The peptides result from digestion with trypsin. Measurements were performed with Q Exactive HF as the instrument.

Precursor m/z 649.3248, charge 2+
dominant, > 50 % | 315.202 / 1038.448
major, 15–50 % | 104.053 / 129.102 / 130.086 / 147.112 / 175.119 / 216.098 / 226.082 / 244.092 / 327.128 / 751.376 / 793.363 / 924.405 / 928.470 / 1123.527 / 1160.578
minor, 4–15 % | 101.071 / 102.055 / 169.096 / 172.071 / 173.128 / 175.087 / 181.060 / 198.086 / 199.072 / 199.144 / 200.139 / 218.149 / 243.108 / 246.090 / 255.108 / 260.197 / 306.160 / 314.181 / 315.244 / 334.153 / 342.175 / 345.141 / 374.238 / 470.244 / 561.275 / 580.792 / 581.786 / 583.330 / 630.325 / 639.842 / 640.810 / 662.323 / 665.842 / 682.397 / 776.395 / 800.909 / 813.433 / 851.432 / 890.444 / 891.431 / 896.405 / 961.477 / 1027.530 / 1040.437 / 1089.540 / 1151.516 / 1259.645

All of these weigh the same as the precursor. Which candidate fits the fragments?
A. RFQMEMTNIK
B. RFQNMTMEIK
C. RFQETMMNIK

RFQETMMNIK (C). Looking at matched b and y ions, we get 6 for A, 4 for B and 8 for C.

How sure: 99%
Labelled peaks: 101.071 = imm(Q), 102.055 = imm(E), 104.053 = imm(M), 129.102 = y1-H2O, 130.086 = y1-NH3, 147.112 = y1, 260.197 = y2, 374.238 = y3, 561.275 = b4, 640.810 = precursor-NH3++, 662.323 = b5, 793.363 = b6, 896.405 = a7, 924.405 = b7, 1038.448 = b8, 1123.527 = y9-H2O
Apparently also in the isolation window: NETVGNAVAQANKPNFDR/3 at m/z 648.99, with 175.119 = y1, 244.092 = b2, 345.141 = b3, 890.444 = y7, 961.477 = y8, 1089.540 = y9, 1160.578 = y10, 1259.645 = y11